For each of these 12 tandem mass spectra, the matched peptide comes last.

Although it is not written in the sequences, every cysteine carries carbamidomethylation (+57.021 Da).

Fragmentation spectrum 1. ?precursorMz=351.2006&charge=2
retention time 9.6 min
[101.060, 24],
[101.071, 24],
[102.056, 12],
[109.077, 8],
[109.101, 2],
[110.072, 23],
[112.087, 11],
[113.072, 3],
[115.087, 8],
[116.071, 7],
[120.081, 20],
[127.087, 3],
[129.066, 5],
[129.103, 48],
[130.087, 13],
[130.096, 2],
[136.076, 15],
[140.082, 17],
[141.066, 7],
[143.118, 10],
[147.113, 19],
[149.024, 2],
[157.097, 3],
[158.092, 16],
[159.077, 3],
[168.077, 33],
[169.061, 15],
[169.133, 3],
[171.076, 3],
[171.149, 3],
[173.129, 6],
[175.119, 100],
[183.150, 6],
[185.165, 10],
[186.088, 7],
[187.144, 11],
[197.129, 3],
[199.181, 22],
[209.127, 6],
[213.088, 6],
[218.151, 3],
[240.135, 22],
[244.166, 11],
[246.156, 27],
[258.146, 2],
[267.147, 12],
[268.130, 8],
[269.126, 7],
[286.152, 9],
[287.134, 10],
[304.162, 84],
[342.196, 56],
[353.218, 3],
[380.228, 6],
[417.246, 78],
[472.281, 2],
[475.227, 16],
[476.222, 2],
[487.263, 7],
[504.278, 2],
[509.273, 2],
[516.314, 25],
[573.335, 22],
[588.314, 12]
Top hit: LLDGGAR
Confidence: 0.90
PTMs: none | Precursor neutral mass: 700.387 Da | Order taken from the database: D3-G5
What each peak is: imm. R-17 (112.087), y_1-17 (158.092), y_1 (175.119), int(GGA) (186.088), a_2 (199.181), y_2 (246.156), y_3-17 (286.152), y_5 (475.227), b_6-18 (509.273), y_6 (588.314)

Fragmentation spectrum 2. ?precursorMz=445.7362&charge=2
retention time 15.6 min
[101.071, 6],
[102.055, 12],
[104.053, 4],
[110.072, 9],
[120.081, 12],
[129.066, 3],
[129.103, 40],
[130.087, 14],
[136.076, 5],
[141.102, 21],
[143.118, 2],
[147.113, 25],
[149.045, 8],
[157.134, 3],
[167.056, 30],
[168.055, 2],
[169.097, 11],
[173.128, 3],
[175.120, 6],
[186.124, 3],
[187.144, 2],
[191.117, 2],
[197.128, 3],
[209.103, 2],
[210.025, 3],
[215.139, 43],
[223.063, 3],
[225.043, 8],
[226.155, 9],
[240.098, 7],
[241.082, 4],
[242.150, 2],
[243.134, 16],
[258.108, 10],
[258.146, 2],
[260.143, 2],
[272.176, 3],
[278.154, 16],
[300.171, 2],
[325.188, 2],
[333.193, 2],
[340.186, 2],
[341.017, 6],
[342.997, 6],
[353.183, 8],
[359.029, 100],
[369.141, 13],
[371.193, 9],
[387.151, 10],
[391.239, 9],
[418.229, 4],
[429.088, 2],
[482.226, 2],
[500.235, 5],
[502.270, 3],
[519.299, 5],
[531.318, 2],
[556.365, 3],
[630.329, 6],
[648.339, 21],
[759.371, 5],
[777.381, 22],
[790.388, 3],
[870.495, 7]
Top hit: LEEQLMK
Confidence: 0.99
PTMs: none | Precursor neutral mass: 889.458 Da | Order taken from the database: none
What each peak is: imm. Q (101.071), imm. E (102.055), imm. M (104.053), y_1-18 (129.103), y_1-17 (130.087), y_1 (147.113), a_2 (215.139), b_2 (243.134), y_2-18 (260.143), y_2 (278.154), int(EQL-18) (353.183), int(EEQ-18) (369.141), int(EQL) (371.193), int(EEQ) (387.151), y_3 (391.239), b_4-18 (482.226), b_4 (500.235), y_4-17 (502.270), y_4 (519.299), y_5-18 (630.329), y_5 (648.339), y_6-18 (759.371), y_6 (777.381)

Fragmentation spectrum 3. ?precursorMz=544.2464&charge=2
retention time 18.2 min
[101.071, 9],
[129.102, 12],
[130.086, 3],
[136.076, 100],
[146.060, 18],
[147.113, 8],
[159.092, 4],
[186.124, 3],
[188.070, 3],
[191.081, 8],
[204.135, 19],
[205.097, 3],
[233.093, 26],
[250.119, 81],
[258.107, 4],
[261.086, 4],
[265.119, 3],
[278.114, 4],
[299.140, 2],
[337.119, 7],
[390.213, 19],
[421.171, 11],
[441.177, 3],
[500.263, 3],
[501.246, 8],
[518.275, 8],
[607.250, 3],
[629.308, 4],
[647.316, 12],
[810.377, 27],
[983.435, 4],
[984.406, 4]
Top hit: NYYEQWGK
Confidence: 0.99
PTMs: none | Precursor neutral mass: 1086.478 Da | Order taken from the database: N1-Y2
What each peak is: imm. Q (101.071), y_1-18 (129.102), y_1-17 (130.086), imm. Y (136.076), y_1 (147.113), imm. W (159.092), y_2-18 (186.124), y_2 (204.135), a_2 (250.119), int(EQ) (258.107), b_2-17 (261.086), b_2 (278.114), y_3 (390.213), int(YEQ) (421.171), b_3 (441.177), y_4-18 (500.263), y_4-17 (501.246), y_4 (518.275), int(YEQW) (607.250), y_5-18 (629.308), y_5 (647.316), y_6 (810.377)

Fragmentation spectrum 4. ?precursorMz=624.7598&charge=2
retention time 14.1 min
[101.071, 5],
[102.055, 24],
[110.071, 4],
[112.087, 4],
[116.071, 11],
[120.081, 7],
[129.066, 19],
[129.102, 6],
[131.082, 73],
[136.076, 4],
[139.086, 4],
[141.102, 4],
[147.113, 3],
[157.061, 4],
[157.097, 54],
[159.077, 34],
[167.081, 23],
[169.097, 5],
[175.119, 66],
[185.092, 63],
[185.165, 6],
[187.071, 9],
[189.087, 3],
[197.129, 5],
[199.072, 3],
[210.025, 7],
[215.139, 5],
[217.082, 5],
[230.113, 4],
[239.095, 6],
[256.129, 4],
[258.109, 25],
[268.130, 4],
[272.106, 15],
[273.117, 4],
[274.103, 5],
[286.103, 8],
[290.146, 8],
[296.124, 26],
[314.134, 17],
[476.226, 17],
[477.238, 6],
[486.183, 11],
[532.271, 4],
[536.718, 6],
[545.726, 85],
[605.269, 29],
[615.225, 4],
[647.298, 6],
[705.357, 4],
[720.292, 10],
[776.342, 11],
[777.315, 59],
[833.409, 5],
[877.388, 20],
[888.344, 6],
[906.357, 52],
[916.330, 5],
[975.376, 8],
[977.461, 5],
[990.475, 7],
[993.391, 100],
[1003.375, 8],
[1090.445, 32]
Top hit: SAPSEGDEWDR
Confidence: 0.99
PTMs: none | Precursor neutral mass: 1247.505 Da | Order taken from the database: S1-A2
What each peak is: imm. E (102.055), imm. R-17 (112.087), a_2 (131.082), int(AP-28) (141.102), int(PS-28) (157.097), b_2 (159.077), int(PS-18) (167.081), int(AP) (169.097), y_1 (175.119), int(PS) (185.092), int(EG) (187.071), int(SE-28) (189.087), int(SE-18) (199.072), int(SE) (217.082), b_3 (256.129), y_2-17 (273.117), int(SEG) (274.103), y_2 (290.146), int(PSE-18) (296.124), int(PSE) (314.134), y_3 (476.226), int(PSEGD) (486.183), y_9-18^2 (536.718), y_9^2 (545.726), y_4 (605.269), int(PSEGDE) (615.225), y_5 (720.292), y_6 (777.315), y_7-18 (888.344), y_7 (906.357), y_8-18 (975.376), y_8 (993.391), y_9 (1090.445)

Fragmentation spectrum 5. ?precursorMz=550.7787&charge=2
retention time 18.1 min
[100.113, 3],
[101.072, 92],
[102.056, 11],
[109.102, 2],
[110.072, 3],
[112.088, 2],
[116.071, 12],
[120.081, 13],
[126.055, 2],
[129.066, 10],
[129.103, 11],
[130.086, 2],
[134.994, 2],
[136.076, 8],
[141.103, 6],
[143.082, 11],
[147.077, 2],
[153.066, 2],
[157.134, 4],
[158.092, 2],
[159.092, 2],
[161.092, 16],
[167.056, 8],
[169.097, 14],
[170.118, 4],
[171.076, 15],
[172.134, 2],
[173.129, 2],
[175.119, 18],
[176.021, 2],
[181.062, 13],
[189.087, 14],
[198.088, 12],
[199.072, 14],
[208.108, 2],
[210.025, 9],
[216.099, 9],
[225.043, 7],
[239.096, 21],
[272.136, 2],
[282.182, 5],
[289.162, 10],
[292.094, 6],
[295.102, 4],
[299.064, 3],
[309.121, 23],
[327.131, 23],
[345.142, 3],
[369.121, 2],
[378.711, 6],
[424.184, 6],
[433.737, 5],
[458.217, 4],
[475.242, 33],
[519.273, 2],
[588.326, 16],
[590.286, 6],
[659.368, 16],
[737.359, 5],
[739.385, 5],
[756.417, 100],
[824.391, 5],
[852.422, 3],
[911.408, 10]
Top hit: ESQPAIWNR
Confidence: 0.99
PTMs: none | Precursor neutral mass: 1099.543 Da | Order taken from the database: E1-Q3
What each peak is: imm. Q (101.072), a_1 (102.056), imm. R-17 (112.088), int(PA-28) (141.103), y_1-17 (158.092), imm. W (159.092), int(PA) (169.097), y_1 (175.119), a_2 (189.087), int(SQ-18) (198.088), b_2-18 (199.072), int(SQ) (216.099), y_2-17 (272.136), int(PAI) (282.182), y_2 (289.162), b_3-18 (327.131), b_3 (345.142), y_6^2 (378.711), b_4-18 (424.184), y_3-17 (458.217), y_3 (475.242), y_4 (588.326), y_5 (659.368), y_6-17 (739.385), y_6 (756.417)

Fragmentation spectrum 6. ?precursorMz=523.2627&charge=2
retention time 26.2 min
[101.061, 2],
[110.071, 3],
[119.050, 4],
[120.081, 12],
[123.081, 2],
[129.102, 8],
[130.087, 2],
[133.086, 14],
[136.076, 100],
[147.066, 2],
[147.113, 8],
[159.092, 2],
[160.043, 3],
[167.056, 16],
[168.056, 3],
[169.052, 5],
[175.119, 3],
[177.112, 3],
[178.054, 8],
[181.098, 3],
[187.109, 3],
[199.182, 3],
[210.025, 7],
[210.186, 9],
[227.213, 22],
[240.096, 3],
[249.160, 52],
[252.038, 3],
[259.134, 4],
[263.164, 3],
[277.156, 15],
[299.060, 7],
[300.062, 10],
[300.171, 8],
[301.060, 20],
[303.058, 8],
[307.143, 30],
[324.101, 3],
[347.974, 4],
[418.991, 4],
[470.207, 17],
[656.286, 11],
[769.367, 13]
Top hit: YLLWYCK
Confidence: 0.99
PTMs: only the fixed ones | Precursor neutral mass: 1044.511 Da | Order taken from the database: Y1-L2
What each peak is: y_1-18 (129.102), y_1-17 (130.087), imm. Y (136.076), y_1 (147.113), imm. W (159.092), a_2 (249.160), b_2 (277.156), int(LW) (300.171), y_2 (307.143), int(YC) (324.101), y_3 (470.207), y_4 (656.286), y_5 (769.367)

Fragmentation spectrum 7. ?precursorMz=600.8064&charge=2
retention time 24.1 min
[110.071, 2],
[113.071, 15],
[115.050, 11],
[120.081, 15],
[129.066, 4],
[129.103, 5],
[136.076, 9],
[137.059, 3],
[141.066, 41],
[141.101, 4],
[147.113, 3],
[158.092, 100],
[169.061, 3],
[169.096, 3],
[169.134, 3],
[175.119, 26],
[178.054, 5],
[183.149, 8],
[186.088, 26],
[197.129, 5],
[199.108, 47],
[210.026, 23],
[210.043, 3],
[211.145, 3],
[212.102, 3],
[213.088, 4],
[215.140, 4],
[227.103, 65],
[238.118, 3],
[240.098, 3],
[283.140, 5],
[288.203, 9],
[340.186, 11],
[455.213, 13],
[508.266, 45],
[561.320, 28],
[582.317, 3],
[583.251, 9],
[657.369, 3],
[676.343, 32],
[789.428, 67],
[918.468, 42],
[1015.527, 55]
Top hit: NAPELDCLIR
Confidence: 0.99
PTMs: only the fixed ones | Precursor neutral mass: 1199.598 Da | Order taken from the database: N1-A2, C7-L8
What each peak is: int(AP-28) (141.101), a_2 (158.092), b_2-17 (169.061), int(AP) (169.096), y_1 (175.119), b_2 (186.088), int(PE-28) (199.108), int(PE) (227.103), b_3 (283.140), y_2 (288.203), int(PEL) (340.186), int(PELD) (455.213), y_8^2 (508.266), y_4 (561.320), y_5 (676.343), y_6 (789.428), y_7 (918.468), y_8 (1015.527)

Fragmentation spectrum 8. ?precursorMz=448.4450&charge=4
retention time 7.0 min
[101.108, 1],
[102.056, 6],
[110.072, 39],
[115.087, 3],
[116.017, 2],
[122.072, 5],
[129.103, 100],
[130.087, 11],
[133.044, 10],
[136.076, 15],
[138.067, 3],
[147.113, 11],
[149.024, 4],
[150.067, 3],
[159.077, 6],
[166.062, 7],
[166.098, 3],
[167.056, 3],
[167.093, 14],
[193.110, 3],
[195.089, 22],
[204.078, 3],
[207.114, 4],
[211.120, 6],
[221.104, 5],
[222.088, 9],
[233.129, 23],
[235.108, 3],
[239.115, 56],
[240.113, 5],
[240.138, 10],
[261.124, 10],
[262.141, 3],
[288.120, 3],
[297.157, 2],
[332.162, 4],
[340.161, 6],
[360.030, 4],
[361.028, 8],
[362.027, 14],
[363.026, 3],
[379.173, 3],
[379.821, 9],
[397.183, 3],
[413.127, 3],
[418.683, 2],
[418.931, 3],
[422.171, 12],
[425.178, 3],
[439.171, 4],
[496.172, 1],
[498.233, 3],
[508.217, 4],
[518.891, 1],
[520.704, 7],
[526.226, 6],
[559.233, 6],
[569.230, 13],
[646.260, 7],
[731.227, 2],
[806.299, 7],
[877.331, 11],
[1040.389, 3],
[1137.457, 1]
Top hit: THTGEKPYACSHCDK
Confidence: 0.99
PTMs: only the fixed ones | Precursor neutral mass: 1789.751 Da | Order taken from the database: T1-H2
What each peak is: imm. K (101.108), imm. E (102.056), imm. H (110.072), y_1-18 (129.103), y_1-17 (130.087), imm. C(cam) (133.044), imm. Y (136.076), y_1 (147.113), int(TG) (159.077), int(YA-28) (207.114), a_2 (211.120), b_2-18 (221.104), int(PY-28) (233.129), int(YA) (235.108), b_2 (239.115), int(PY) (261.124), y_2 (262.141), int(TGE) (288.120), int(PYA) (332.162), b_3 (340.161), b_4-18 (379.173), y_9^3 (379.821), b_4 (397.183), int(HCD) (413.127), y_3 (422.171), int(HTGE) (425.178), y_7^2 (439.171), a_5 (498.233), b_5-18 (508.217), y_8^2 (520.704), b_5 (526.226), y_4 (559.233), y_9^2 (569.230), y_5 (646.260), y_6 (806.299), y_7 (877.331), y_8 (1040.389), y_9 (1137.457)

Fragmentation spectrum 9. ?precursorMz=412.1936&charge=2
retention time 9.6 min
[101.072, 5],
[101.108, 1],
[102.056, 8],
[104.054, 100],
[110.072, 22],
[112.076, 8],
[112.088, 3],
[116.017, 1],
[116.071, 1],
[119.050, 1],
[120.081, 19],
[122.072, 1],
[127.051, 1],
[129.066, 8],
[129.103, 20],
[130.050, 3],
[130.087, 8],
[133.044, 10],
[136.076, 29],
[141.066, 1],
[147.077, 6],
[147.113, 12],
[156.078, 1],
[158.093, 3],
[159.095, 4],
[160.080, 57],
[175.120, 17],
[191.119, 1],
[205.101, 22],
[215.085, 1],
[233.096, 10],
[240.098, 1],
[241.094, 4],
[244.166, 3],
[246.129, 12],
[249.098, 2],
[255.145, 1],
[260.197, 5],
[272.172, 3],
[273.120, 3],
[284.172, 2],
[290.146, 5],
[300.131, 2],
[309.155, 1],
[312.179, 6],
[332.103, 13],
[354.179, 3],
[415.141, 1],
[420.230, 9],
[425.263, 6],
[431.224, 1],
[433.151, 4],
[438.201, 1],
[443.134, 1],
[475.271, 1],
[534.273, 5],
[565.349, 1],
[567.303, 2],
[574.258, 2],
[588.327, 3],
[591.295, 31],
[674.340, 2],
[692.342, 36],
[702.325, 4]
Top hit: MTGNCLK
Confidence: 0.99
PTMs: only the fixed ones | Precursor neutral mass: 822.373 Da | Order taken from the database: none
What each peak is: imm. K (101.108), imm. M (104.054), y_1-18 (129.103), y_1-17 (130.087), imm. C(cam) (133.044), y_1 (147.113), a_2 (205.101), b_2-18 (215.085), b_2 (233.096), y_2 (260.197), int(TGN) (273.120), int(GNC) (332.103), y_3 (420.230), int(TGNC) (433.151), y_4 (534.273), y_5 (591.295), y_6 (692.342)

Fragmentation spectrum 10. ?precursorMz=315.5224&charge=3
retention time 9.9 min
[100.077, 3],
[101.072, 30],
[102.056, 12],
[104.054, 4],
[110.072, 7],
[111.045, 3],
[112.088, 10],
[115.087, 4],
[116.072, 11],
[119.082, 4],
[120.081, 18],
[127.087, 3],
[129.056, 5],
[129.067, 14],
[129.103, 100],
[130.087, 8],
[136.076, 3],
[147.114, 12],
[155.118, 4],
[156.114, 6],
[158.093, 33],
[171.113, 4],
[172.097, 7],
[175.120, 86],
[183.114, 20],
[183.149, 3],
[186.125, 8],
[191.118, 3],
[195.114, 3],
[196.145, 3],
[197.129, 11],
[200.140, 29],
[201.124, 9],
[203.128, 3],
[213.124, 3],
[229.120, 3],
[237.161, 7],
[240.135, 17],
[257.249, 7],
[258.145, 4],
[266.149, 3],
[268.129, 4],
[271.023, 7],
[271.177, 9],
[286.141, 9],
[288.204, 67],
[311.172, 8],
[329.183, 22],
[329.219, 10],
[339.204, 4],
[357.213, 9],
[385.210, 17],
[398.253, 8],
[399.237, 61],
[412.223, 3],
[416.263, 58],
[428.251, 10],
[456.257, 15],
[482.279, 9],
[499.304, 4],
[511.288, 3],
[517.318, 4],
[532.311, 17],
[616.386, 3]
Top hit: VVSAATQLR
Confidence: 0.99
PTMs: none | Precursor neutral mass: 943.545 Da | Order taken from the database: V1-A4
What each peak is: imm. Q (101.072), imm. R-17 (112.088), y_1-17 (158.093), y_1 (175.120), int(VSA-18) (240.135), int(VSA) (258.145), y_2-17 (271.177), y_2 (288.204), int(VSAA) (329.183), a_4 (329.219), b_4-18 (339.204), b_4 (357.213), y_3-18 (398.253), y_3-17 (399.237), y_3 (416.263), b_5 (428.251), y_4-18 (499.304), b_6-18 (511.288), y_4 (517.318)

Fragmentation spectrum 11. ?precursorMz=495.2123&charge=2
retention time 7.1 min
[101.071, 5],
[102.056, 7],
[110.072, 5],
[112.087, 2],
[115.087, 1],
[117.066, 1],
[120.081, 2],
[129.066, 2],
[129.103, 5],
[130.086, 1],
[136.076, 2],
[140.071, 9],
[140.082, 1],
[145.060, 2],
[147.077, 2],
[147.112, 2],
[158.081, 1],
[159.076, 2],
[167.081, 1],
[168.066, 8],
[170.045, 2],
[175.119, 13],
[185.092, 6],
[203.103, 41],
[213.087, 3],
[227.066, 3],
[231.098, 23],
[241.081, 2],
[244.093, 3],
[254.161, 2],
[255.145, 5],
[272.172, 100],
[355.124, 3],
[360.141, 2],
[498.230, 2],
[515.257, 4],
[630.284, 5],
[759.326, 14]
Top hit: TEEDQDPR
Confidence: 0.99
PTMs: none | Precursor neutral mass: 988.410 Da | Order taken from the database: T1-E2, Q5-D6
What each peak is: imm. Q (101.071), imm. E (102.056), imm. R-17 (112.087), y_1 (175.119), a_2 (203.103), b_2-18 (213.087), b_2 (231.098), int(DQ) (244.093), y_2-18 (254.161), y_2-17 (255.145), y_2 (272.172), b_3 (360.141), y_4-17 (498.230), y_4 (515.257), y_5 (630.284), y_6 (759.326)

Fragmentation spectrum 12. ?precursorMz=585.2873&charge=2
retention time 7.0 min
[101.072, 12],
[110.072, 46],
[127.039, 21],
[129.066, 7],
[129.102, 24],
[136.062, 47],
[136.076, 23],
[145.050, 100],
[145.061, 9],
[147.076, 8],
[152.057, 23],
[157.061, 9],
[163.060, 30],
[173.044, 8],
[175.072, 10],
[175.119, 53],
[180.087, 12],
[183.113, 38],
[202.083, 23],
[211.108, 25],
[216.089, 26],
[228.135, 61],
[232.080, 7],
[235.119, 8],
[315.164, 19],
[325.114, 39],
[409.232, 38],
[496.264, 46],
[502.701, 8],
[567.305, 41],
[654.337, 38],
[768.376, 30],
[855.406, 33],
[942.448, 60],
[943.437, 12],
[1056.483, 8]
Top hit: LNSSNSASPHR
Confidence: 0.99
PTMs: none | Precursor neutral mass: 1168.560 Da | Order taken from the database: P9-H10
What each peak is: imm. H (110.072), int(SS-28) (147.076), int(SS-18) (157.061), int(SS) (175.072), y_1 (175.119), int(NS) (202.083), b_2-17 (211.108), b_2 (228.135), int(PH) (235.119), b_3 (315.164), y_3 (409.232), y_4 (496.264), y_5 (567.305), y_6 (654.337), y_7 (768.376), y_8 (855.406), y_9 (942.448), y_10 (1056.483)

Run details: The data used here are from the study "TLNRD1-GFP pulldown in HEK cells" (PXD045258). The sample under study is from Homo sapiens. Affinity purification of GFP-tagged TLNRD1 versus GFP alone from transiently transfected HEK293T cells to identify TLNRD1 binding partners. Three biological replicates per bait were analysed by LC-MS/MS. Experimental condition: strain: HEK293T; material: cell lysate; genotype: transient expression of GFP-TLNRD1; treatment: GFP-TLNRD1 bait; medium: DMEM with 10% fetal bovine serum; extract: GFP-Trap pulldown. Digest: trypsin. Data were collected with HCD fragmentation on Orbitrap Fusion Lumos.